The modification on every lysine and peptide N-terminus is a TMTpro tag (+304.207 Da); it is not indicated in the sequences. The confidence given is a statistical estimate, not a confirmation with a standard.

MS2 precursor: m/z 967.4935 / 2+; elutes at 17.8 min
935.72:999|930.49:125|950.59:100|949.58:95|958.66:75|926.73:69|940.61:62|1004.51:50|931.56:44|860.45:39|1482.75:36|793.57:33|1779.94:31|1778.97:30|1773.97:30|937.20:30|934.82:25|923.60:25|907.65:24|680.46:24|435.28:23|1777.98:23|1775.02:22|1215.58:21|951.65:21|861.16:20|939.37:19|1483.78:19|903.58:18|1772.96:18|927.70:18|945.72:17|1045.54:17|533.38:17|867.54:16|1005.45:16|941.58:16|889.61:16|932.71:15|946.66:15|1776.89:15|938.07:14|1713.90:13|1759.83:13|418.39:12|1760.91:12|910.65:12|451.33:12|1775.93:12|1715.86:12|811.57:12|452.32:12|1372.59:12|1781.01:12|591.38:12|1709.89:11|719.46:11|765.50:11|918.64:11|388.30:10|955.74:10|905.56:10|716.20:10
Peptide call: M(+15.99)GPLGLDHMASSIER
Conf.: fairly confident, 90%
Other candidates: none found
Modifications: oxidation on M1 | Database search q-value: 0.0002 | From protein: Heterogeneous nuclear ribonucleoprotein M (HNRNPM, P52272) | Species: Homo sapiens
Identified fragments: 930.49 y8; 958.66 precursor-H2O^2+; 1004.51 b7; 931.56 y8 13C; 1482.75 y14; 793.57 y7; 1215.58 y11; 1483.78 y14 13C; 1005.45 b7 13C

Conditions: Organism of origin: Homo sapiens. Conditions of this sample: strain: HEK293T; material: cultured cells; extract: AHA-labelled newly synthesized proteins, streptavidin enrichment. Protease used: trypsin. Peptides were fragmented with CID and the spectra were recorded on Orbitrap Fusion Lumos. The fragment scans are low resolution (about ±0.5 m/z).